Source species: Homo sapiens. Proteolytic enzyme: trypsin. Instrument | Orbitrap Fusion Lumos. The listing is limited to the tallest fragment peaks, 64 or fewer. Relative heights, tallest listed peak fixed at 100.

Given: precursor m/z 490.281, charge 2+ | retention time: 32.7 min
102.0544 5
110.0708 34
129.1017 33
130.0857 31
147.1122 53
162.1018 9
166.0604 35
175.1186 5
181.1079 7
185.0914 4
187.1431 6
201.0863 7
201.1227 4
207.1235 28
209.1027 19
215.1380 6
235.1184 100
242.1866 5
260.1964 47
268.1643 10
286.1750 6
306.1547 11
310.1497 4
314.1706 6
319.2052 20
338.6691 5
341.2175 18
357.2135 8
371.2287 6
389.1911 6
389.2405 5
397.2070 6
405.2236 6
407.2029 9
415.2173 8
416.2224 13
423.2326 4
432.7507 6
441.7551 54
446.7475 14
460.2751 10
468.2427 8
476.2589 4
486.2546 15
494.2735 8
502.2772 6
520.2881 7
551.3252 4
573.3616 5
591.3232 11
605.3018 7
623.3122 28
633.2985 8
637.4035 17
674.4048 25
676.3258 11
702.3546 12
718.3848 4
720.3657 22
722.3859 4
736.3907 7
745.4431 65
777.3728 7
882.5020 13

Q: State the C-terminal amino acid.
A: Lysine, symbol K.

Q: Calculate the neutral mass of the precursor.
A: The m/z less the proton mass (1.00728), all multiplied by 2, is 978.547 Da.

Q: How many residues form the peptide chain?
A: The peptide is 9 residues long.

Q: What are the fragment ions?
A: {"235.1184": "b2", "745.4431": "y7", "441.7551": "y8^2", "147.1122": "y1", "260.1964": "y2", "110.0708": "imm H", "129.1017": "y1-H2O", "130.0857": "y1-NH3", "207.1235": "a2", "674.4048": "y6", "720.3657": "b7", "209.1027": "internal HA", "882.5020": "y8", "702.3546": "b7-H2O", "306.1547": "b3", "591.3232": "b6", "460.2751": "y4", "268.1643": "internal ATI-H2O", "407.2029": "b4", "415.2173": "internal TIAE", "357.2135": "internal ATIA", "181.1079": "internal HA-CO", "201.0863": "internal AE", "520.2881": "b5", "502.2772": "b5-H2O", "286.1750": "internal ATI", "187.1431": "internal TI-CO", "432.7507": "y8-H2O^2", "215.1380": "internal TI", "389.1911": "b4-H2O", "371.2287": "y3-H2O", "314.1706": "internal IAE", "242.1866": "y2-H2O", "102.0544": "imm E", "573.3616": "y5", "389.2405": "y3", "423.2326": "internal HATI", "310.1497": "internal HAT"}

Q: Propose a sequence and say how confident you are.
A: PHATIAEIK
Certainty: almost certain

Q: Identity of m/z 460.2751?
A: m/z 460.2751 represents y4, namely the last 4 residues (AEIK), charge 1+.

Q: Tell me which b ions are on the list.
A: b2, b3, b4, b5, b6 and b7.